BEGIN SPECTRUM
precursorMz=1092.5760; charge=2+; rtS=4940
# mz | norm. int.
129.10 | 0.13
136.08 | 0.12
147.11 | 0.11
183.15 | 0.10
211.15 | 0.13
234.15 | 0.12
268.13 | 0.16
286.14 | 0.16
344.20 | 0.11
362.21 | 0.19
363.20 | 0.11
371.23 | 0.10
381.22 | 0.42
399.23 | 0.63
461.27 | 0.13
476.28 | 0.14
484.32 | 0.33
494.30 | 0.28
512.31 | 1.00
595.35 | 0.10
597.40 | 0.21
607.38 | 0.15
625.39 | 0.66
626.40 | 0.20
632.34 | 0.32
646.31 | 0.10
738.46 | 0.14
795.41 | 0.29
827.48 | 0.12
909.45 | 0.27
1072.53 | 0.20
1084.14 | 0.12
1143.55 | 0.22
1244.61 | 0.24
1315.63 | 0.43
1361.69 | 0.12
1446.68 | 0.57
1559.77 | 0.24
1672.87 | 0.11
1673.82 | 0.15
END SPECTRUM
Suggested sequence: IPSTLLIMATAYNYGNVQSK
Estimated confidence: high, 99%
PTMs: none
Formula: C98H158N24O30S
Backbone bonds with an ion: 16 of 19
Organism: Saccharomyces cerevisiae
Observed mass: 2183.137 Da
Residues whose order the peaks leave open: I1-P2, S3-T4, G15-N16
Fragment matches: {"512.31": "b5", "625.39": "b6", "399.23": "b4", "1446.68": "y13", "1315.63": "y12", "381.22": "b4-18", "484.32": "a5", "632.34": "y6", "795.41": "y7", "494.30": "b5-18", "909.45": "y8", "1244.61": "y11", "1559.77": "y14", "1143.55": "y10", "597.40": "a6", "1072.53": "y9", "362.21": "y3", "286.14": "internal PST", "268.13": "internal PST-18", "607.38": "b6-18", "211.15": "b2", "129.10": "y1-18", "461.27": "y4", "234.15": "y2", "136.08": "Imm-Y", "1672.87": "y15", "147.11": "y1", "344.20": "y3-18", "183.15": "a2"}

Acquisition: The sample was obtained from Saccharomyces cerevisiae. Recorded for this sample: material: mitochondria; genotype: wild type; method: Orbitrap Exploris 480, DDA positive mode. Proteolytic enzyme: trypsin. The method of fragmentation was HCD.